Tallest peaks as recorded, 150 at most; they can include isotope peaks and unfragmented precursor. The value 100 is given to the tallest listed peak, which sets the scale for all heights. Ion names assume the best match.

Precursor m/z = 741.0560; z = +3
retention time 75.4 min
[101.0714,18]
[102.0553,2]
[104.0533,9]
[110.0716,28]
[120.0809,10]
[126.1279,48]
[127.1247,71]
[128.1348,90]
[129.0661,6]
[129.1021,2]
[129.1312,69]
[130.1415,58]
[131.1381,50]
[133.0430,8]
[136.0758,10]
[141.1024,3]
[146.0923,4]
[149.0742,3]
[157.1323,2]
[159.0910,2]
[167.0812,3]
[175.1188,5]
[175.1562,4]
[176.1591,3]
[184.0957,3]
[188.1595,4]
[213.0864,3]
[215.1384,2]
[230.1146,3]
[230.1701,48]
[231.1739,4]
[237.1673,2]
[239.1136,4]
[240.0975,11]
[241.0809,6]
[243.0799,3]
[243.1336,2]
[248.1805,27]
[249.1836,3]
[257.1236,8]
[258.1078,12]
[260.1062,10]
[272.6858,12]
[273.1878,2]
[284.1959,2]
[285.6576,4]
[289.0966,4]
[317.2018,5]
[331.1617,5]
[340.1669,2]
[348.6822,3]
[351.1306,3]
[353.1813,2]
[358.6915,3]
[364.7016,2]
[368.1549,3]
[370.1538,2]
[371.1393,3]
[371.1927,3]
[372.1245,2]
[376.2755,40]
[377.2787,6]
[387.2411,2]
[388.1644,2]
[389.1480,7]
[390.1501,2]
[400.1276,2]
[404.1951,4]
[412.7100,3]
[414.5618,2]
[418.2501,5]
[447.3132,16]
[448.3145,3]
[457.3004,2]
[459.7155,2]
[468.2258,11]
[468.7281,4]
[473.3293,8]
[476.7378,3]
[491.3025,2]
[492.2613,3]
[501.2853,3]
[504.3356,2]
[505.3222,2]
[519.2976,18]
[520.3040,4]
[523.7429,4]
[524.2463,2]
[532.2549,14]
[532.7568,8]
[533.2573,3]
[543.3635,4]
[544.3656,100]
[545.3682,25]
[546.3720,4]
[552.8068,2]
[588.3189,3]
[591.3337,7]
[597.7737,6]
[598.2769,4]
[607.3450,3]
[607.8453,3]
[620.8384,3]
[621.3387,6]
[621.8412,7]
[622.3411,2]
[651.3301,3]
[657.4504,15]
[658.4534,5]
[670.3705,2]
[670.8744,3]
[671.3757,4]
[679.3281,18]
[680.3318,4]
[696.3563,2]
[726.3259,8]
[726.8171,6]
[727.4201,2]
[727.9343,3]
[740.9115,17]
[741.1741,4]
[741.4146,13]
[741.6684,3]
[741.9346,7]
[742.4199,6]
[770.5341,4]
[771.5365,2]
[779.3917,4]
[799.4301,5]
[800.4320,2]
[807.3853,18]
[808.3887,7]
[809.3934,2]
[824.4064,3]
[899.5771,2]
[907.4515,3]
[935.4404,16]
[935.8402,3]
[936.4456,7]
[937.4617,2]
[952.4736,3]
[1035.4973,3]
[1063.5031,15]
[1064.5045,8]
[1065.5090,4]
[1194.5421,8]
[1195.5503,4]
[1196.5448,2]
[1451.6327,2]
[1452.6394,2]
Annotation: 376.2755 -> y1 +K(+229.16); 447.3132 -> y2 +A; 544.3656 -> y3 +P; 272.6858 -> y3^2; 657.4504 -> y4 +L; 770.5341 -> y5 +L; 899.5771 -> y6 +E; 317.2018 -> b1 +(+229.16)-S; 418.2501 -> b2 +T; 519.2976 -> b3 +T; 679.3281 -> b4 +C(+57.02); 807.3853 -> b5 +Q; 935.4404 -> b6 +Q; 1063.5031 -> b7 +Q; 1194.5421 -> b8 +M; 1451.6327 -> b10 +QE; 501.2853 -> b3-H2O; 491.3025 -> a3; 651.3301 -> a4; 779.3917 -> a5; 907.4515 -> a6; 215.1384 -> internal EL-CO; 230.1146 -> internal QE-CO; 240.0975 -> internal QE-H2O; 243.1336 -> internal EL; 257.1236 -> internal QQ; 258.1078 -> internal QE; 260.1062 -> internal QM; 289.0966 -> internal C(+57.02)Q; 353.1813 -> internal QEL-H2O; 371.1393 -> internal MQE-H2O; 371.1927 -> internal QEL; 388.1644 -> internal QQM; 389.1480 -> internal MQE; 101.0714 -> Imm-Q; 102.0553 -> Imm-E; 104.0533 -> Imm-M; 133.0430 -> Imm-C(cam); 230.1701 -> whole tag; 126.1279 -> reporter ion; 127.1247 -> reporter ion; 128.1348 -> reporter ion; 129.1312 -> reporter ion; 130.1415 -> reporter ion; 131.1381 -> reporter ion; 231.1739 -> whole tag isotope; 273.1878 -> y3^2 isotope; 377.2787 -> y1 isotope; 390.1501 -> internal MQE isotope; 448.3145 -> y2 isotope; 520.3040 -> b3 isotope; 545.3682 -> y3 isotope; 546.3720 -> y3 2nd isotope; 658.4534 -> y4 isotope; 680.3318 -> b4 isotope; 771.5365 -> y5 isotope; 808.3887 -> b5 isotope; 809.3934 -> b5 2nd isotope; 936.4456 -> b6 isotope; 1064.5045 -> b7 isotope; 1065.5090 -> b7 2nd isotope; 1195.5503 -> b8 isotope; 1196.5448 -> b8 2nd isotope; 1452.6394 -> b10 isotope
Best candidate: (+229.16)-STTC(+57.02)QQQMQELLPAK(+229.16) (90%)
Share of listed intensity explained: 70%
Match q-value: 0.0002
Source protein: Complement factor B (CFB, P81187)
Location: 612-626
Organism: Bos taurus
Observed mass: 2220.146 Da

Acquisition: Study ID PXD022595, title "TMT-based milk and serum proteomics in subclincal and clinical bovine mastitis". Derived from Bos taurus. Proteolysis: trypsin. These spectra were measured on Q Exactive.